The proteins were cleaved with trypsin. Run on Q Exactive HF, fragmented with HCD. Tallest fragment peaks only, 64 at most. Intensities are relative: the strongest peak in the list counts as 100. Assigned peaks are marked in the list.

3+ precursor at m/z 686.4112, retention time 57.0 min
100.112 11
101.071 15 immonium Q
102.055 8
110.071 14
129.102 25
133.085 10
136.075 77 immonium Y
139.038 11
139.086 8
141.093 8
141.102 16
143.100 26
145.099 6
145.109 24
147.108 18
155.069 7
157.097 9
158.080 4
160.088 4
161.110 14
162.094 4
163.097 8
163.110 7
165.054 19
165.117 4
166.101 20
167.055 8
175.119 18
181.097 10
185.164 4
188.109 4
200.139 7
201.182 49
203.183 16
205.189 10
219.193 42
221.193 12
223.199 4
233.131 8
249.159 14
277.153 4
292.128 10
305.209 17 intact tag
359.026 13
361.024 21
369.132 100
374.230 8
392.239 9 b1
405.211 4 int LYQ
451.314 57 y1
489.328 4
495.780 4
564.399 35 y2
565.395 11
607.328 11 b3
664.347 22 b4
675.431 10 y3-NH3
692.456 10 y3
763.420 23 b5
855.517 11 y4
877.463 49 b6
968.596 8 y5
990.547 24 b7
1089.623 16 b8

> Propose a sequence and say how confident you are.
[iTRAQ8plex]-SSQGVNLVLYQLK[iTRAQ8plex] [99%]

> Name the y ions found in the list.
y1, y2, y3, y4 and y5.

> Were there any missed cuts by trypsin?
Count: 0.

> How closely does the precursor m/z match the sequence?
Using the theoretical m/z of 686.4120, one obtains an error of -1.2 ppm.

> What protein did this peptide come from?
MIP04093p (CG6663-RA, B9EQZ7), residues 231 to 243 (shared; other genes: 1).